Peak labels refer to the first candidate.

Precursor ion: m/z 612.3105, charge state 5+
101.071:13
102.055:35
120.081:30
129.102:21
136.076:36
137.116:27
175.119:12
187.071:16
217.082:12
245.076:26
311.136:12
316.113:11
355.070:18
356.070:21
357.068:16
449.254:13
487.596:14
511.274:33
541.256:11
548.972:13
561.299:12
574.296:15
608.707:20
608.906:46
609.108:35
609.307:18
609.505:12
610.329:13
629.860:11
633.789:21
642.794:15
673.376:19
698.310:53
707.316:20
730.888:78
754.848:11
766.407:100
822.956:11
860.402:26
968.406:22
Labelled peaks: 175.119: y1+ | 561.299: y4+ | 629.860: y12++ | 673.376: y13++ | 449.254: y13+++ | 730.888: y14++ | 487.596: y14+++ | 766.407: y15++ | 511.274: y15+++ | 822.956: y16++ | 548.972: y16+++ | 642.794: b11++ | 707.316: b12++ | 311.136: b3-NH3+ | 968.406: b8-NH3+ | 633.789: b11-H2O++ | 698.310: b12-H2O++ | 754.848: b13-H2O++ | 101.071: a1+ | 608.707: prec-H2O^5 | 608.906: prec-NH3^5 | 187.071: internal-AD | 217.082: internal-DE-CO | 245.076: internal-DE | 316.113: internal-ADE | 102.055: immonium E | 609.108: prec-NH3^5 iso1 | 609.307: prec-NH3^5 iso2 | 609.505: prec-NH3^5 iso3
Proposed sequence: QAQQERDELADEIAN(+0.98)SSGKGALALEEKR
Probability: 90%
Theoretical neutral mass: 3056.5010 Da
Mass error: +4.9 ppm
Intensity explained: 75%
Bonds covered: 8 of 27
Protein match: Myosin-9 (MYH9, P35579)
Protein positions: 1698-1725
Species: Homo sapiens
Observed mass: 3056.516 Da

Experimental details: Source organism: Homo sapiens. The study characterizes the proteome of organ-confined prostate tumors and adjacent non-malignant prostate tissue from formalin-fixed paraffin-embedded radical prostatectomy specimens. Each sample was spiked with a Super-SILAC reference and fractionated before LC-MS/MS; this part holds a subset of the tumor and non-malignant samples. Sample conditions: material: prostate tissue (FFPE radical prostatectomy); extract: whole cell protein extract, SAX fractionated; method: Super-SILAC spike-in reference, Q Exactive. For digestion, trypsin was used. Tandem mass spectra were obtained by HCD.